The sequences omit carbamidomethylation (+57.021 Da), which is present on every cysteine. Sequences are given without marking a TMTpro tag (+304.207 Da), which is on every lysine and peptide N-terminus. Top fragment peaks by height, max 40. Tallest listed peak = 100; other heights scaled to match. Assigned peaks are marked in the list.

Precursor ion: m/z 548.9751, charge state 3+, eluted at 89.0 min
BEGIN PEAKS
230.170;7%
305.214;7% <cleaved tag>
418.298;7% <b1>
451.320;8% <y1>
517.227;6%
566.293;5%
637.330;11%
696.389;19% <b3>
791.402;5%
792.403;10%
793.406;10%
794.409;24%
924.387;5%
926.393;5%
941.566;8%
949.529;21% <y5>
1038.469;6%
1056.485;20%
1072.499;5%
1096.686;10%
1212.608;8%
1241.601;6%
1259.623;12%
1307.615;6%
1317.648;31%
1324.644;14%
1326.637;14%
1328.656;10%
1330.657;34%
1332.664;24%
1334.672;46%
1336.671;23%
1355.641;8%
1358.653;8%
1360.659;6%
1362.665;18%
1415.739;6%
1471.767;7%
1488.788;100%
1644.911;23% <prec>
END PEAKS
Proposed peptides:
#1 LYDAYELK, carrying a sodium ion in place of a proton (+21.982 Da) at an undetermined site - long shot, 25%
Observed mass: 1643.903 Da

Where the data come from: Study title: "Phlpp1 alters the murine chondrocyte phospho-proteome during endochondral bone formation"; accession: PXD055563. The sample was prepared from Mus musculus. Proteins were subjected to digestion with trypsin. The experiment used Orbitrap Fusion Lumos as its mass spectrometer.